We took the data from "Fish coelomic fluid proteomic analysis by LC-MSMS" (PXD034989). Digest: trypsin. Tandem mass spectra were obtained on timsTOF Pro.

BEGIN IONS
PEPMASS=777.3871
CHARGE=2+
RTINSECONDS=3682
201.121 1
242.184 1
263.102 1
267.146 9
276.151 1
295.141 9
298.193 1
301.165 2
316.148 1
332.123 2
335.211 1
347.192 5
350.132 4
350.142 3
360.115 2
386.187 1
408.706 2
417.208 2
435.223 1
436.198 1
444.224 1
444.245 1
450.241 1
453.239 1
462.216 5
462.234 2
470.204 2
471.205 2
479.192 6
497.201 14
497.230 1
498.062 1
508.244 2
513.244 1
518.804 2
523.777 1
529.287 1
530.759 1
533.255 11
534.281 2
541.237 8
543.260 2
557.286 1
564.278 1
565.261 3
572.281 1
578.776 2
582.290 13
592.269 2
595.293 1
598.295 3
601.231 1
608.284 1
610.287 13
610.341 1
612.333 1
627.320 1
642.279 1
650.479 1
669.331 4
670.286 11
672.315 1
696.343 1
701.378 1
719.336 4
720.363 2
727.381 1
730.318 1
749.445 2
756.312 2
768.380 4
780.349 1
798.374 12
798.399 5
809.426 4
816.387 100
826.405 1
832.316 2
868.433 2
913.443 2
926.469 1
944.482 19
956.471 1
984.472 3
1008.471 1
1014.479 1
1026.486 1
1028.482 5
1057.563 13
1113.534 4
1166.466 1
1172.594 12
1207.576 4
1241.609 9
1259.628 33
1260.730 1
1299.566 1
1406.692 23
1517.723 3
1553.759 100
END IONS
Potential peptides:
1) FFSDLKPWADAEK: secure
Modified residues: none | Elemental formula: C74H104N16O21 | Calculated monoisotopic mass: 1552.7562 Da | Cleavages seen: 11 of 12 | Neutral mass: 1552.760 Da
Explained peaks: internal-LK 242.184; a2 267.146; y2 276.151; b2 295.141; internal-SDL 316.148; internal-FSD-H2O 332.123; y3 347.192; internal-FSD 350.132; internal-SDLK 444.245; y4 462.216; internal-PWAD 470.204; b4-H2O 479.192; b4 497.201; y9 2+ 529.287; y5 533.255; internal-PWADA 541.237; a5 582.290; b5-H2O 592.269; b10-H2O 2+ 595.293; b5 610.287; internal-PWADAE 670.286; y6 719.336; b6-H2O 720.363; p-H2O 2+ 768.380; y7-H2O 798.374; y7 816.387; y8-H2O 926.469; y8 944.482; y9 1057.563; y10 1172.594; b10 1207.576; y11-H2O 1241.609; y11 1259.628; y12 1406.692; p 1553.759